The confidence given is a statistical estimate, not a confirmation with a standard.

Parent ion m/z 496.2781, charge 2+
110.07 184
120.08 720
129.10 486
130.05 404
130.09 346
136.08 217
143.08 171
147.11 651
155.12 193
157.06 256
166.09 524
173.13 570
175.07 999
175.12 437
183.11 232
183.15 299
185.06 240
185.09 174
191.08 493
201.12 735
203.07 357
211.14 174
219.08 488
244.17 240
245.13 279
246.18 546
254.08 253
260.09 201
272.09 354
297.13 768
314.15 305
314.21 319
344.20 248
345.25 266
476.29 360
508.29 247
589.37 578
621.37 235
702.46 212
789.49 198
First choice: DSSLLMVVK
Confidence in the match: almost certain
Calculated mass: 990.5420 Da
Mass error: -0.3 ppm
Matched intensity: 41%
Cleavages seen: 7 of 8
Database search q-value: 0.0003
Source protein: COX assembly mitochondrial protein (LOC118281831, A0A2H1VXG6)
Location: 61-69
Organism: Spodoptera frugiperda
Ion assignments:
110.07 184 none
120.08 720 none
129.10 486 y1-H2O
130.05 404 none
130.09 346 y1-NH3
136.08 217 none
143.08 171 none
147.11 651 y1
155.12 193 none
157.06 256 none
166.09 524 none
173.13 570 none
175.07 999 a2
175.12 437 none
183.11 232 none
183.15 299 none
185.06 240 b2-H2O
185.09 174 none
191.08 493 none
201.12 735 none
203.07 357 b2
211.14 174 none
219.08 488 none
244.17 240 none
245.13 279 none
246.18 546 y2
254.08 253 none
260.09 201 none
272.09 354 b3-H2O
297.13 768 none
314.15 305 none
314.21 319 internal SLL
344.20 248 internal LMV
345.25 266 y3
476.29 360 y4
508.29 247 none
589.37 578 y5
621.37 235 none
702.46 212 y6
789.49 198 y7

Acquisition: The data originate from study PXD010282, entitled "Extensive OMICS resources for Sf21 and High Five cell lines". Species listed for the study: Spodoptera frugiperda and Trichoplusia ni. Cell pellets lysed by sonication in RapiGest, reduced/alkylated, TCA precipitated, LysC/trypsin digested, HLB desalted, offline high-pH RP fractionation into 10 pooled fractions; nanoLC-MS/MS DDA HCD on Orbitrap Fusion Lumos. The sample: strain: Sf21; material: cells; extract: tryptic peptides, high pH reversed-phase prefractionated; method: MaxQuant Andromeda peak list, HCD FTMS. The protease used was trypsin. These are deconvoluted peaks, so an ion of higher charge, the precursor included, can appear at its 1+ m/z.